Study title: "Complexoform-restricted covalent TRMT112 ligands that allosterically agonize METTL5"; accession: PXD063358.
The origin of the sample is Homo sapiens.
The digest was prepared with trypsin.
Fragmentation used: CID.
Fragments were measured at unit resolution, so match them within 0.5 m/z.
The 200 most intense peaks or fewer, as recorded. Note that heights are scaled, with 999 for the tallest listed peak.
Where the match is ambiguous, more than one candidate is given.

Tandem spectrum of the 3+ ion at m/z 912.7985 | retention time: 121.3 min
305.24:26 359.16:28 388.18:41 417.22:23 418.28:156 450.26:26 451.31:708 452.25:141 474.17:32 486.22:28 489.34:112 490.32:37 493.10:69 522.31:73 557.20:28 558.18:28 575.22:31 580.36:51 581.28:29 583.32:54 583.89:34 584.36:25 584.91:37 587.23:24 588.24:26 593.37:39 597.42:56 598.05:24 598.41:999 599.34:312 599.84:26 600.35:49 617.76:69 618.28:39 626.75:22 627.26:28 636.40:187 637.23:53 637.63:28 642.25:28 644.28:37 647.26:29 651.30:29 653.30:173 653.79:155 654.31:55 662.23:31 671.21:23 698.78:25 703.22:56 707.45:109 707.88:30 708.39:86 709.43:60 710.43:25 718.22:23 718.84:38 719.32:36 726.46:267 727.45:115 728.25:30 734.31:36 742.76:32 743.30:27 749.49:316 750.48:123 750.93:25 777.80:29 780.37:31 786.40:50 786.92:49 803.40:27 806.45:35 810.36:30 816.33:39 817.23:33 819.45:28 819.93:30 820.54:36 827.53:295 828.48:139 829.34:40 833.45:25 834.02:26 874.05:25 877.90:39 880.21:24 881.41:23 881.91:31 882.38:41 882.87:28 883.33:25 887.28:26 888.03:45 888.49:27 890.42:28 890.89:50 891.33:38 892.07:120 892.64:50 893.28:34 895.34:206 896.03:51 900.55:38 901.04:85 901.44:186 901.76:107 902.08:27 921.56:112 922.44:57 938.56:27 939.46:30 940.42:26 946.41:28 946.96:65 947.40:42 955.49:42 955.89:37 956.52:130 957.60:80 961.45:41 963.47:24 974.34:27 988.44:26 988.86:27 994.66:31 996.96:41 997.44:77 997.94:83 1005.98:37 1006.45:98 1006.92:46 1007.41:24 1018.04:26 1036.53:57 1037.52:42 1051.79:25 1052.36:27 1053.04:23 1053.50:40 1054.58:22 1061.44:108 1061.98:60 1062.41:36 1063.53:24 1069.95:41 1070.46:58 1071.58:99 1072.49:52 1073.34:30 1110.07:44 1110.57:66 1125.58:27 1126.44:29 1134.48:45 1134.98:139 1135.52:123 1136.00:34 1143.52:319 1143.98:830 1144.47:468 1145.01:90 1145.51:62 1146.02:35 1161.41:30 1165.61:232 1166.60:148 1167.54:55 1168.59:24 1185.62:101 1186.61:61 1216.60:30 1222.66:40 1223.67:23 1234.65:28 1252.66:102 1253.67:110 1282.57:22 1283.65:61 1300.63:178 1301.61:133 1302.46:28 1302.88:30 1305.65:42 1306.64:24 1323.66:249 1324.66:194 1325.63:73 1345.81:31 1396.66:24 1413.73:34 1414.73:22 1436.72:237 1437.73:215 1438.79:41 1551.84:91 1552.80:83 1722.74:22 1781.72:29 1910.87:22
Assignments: 451.31 [y1]; 598.41 [y2]; 726.46 [y3]; 827.53 [y4]; 956.52 [y5]; 1071.58 [y6]; 1185.62 [y7]; 1300.63 [y8]; 1413.73 [y9]; 707.45 [y9(2+)]; 786.40 [y11(2+)]; 418.28 [b1]; 489.34 [b2]; 636.40 [b3]; 749.49 [b4]; 806.45 [b5]; 921.56 [b6]; 1036.53 [b7]; 1165.61 [b8]; 1252.66 [b9]; 1323.66 [b10]; 1436.72 [b11]; 1551.84 [b12]; 1006.45 [b16(2+)]; 1143.98 [b18(2+)]; 938.56 [y5-H2O]; 1053.50 [y6-H2O]; 653.30 [b10-H2O(2+)]; 452.25 [y1+i]; 490.32 [b2+i]; 599.34 [y2+i]; 637.23 [b3+i]; 727.45 [y3+i]; 750.48 [b4+i]; 828.48 [y4+i]; 922.44 [b6+i]; 957.60 [y5+i]; 1037.52 [b7+i]; 1072.49 [y6+i]; 1166.60 [b8+i]; 1186.61 [y7+i]; 1301.61 [y8+i]; 1324.66 [b10+i]; 1414.73 [y9+i]; 1437.73 [b11+i]; 1552.80 [b12+i]
Best hit: (tmtpro)-IAFLGDDESALDNDETQFK(tmtpro) [0.99]
Mods: a TMTpro tag on the N-terminus and a TMTpro tag on K19
Chemical formula: C108[13C]14H188N24[15N]4O42
Matched intensity: 52%
Cleavages seen: 18 of 18
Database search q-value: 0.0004
Source protein: Myotubularin-related protein 12 (MTMR12, Q9C0I1)
Protein positions: 82-100
Order not fixed by the main ion series: none